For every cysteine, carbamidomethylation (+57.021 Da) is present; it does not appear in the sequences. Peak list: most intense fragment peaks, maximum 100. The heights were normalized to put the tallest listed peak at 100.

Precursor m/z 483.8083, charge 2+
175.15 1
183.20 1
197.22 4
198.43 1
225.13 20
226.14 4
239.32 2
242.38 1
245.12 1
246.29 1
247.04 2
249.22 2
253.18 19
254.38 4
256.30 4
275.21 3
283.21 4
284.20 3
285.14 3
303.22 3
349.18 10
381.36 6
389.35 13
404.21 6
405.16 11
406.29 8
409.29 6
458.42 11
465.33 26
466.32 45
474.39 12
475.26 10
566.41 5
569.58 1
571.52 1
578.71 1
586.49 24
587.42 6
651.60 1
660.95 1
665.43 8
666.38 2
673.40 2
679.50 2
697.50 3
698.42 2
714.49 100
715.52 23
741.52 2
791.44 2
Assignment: (+26)-IIQQGLIR
Certainty: 85%
Alternatives: anything else (15%)
Modified residues: an acetaldehyde adduct on the N-terminus
Protein: Transcriptional repressor p66-alpha (GATAD2A, Q86YP4)
Location: 286-293
Protein's organism: Homo sapiens
Observed mass: 965.602 Da
Stretches of unproven order: I1-I2, I7-R8
Fragment ions:
a2 225.13
b2 253.18
b3 381.36
y4 458.42
b5 566.41
y5 586.49
y5 M+1 587.42
b6 679.50
y6-NH3 697.50
y6 714.49
y6 M+1 715.52

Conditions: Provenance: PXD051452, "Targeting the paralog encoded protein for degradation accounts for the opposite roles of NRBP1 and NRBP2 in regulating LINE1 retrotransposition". Origin (species): Homo sapiens. Sample conditions: strain: MCF-7; material: cells; extract: immunoprecipitate, in-gel trypsin digest. Cleavage enzyme: trypsin. Low-resolution MS/MS; allow 0.5 m/z on fragment masses.